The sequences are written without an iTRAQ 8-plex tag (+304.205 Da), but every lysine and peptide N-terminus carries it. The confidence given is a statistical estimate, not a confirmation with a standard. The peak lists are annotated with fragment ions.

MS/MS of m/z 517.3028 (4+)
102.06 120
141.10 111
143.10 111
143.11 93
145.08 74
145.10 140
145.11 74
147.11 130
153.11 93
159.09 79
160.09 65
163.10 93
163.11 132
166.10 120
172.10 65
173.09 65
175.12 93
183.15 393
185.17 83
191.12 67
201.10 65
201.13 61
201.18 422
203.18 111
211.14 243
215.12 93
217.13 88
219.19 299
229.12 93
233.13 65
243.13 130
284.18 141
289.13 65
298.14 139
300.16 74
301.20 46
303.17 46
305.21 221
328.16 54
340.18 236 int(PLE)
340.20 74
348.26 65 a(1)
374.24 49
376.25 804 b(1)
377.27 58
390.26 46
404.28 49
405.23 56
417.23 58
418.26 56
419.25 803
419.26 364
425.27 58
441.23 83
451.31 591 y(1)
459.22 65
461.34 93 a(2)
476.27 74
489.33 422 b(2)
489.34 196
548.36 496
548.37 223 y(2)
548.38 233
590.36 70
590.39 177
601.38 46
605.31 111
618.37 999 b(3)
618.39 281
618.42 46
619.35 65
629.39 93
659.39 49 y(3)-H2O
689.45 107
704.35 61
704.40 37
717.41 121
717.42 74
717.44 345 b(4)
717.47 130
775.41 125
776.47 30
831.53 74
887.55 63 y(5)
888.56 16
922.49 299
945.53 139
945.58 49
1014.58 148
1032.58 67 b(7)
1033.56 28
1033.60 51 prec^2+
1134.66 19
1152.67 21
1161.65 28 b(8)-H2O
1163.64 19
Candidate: ALEVIDSFPLEPK - 0.99
Molecular formula: C82[13C]14H156N20[15N]2O27; Precursor error: -4.8 ppm; Matched intensity: 29%; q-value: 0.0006; Protein's organism: Thermococcus eurythermalis; Stretches of unproven order: I5-S7, P9-E11

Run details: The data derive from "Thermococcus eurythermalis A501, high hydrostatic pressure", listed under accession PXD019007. Biological source: Thermococcus eurythermalis. Sample details: strain: A501; material: cells; medium: Thermococcales rich medium; genome: CP008887-CP008888. Proteins were cut into peptides with trypsin. Mass spectrometer: TripleTOF 5600.